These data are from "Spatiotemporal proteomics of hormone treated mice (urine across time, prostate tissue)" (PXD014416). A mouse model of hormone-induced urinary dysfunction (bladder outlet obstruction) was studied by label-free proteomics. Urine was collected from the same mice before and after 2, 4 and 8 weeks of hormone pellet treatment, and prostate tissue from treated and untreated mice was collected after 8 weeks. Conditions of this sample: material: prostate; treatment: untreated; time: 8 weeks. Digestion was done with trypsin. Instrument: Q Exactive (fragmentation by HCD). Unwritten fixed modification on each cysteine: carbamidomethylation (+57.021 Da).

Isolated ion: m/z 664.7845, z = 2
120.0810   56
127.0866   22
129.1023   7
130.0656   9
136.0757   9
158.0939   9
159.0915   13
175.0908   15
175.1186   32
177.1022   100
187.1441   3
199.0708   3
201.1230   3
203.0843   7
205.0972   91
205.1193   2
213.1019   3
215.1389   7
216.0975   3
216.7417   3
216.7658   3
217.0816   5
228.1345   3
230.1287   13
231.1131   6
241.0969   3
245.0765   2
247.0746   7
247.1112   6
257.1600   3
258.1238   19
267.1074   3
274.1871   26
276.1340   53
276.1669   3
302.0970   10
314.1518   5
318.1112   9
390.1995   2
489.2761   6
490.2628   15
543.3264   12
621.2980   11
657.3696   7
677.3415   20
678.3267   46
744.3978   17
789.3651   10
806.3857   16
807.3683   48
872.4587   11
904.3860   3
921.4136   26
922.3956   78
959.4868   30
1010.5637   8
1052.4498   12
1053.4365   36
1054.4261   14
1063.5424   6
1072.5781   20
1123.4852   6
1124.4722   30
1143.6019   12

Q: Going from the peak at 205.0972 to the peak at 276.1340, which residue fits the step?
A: Gap: 71.0368 | Match: alanine (A) | Residue mass: 71.0371

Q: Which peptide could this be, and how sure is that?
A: GFAMDEGMSQ(deam)VR - 98%

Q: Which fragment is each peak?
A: 120.0810 = F immonium, 158.0939 = y1-NH3, 175.0908 = internal AM-CO, 175.1186 = y1, 177.1022 = a2, 199.0708 = internal SQ(deam)-H2O, 203.0843 = internal AM, 205.0972 = b2, 217.0816 = internal SQ(deam), 245.0765 = internal DE, 247.0746 = internal MD, 257.1600 = y2-NH3, 258.1238 = b3-H2O, 274.1871 = y2, 276.1340 = b3, 302.0970 = internal DEG, 318.1112 = internal AMD, 490.2628 = y4, 621.2980 = y5, 678.3267 = y6, 789.3651 = y7-H2O, 807.3683 = y7, 904.3860 = y8-H2O, 922.3956 = y8, 1053.4365 = y9, 1124.4722 = y10

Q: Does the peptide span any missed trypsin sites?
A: No site was missed.

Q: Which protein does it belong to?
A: Svs2 protein (Semg1, Q3B802), residues 284 to 295 (other genes whose proteins hold it: 1).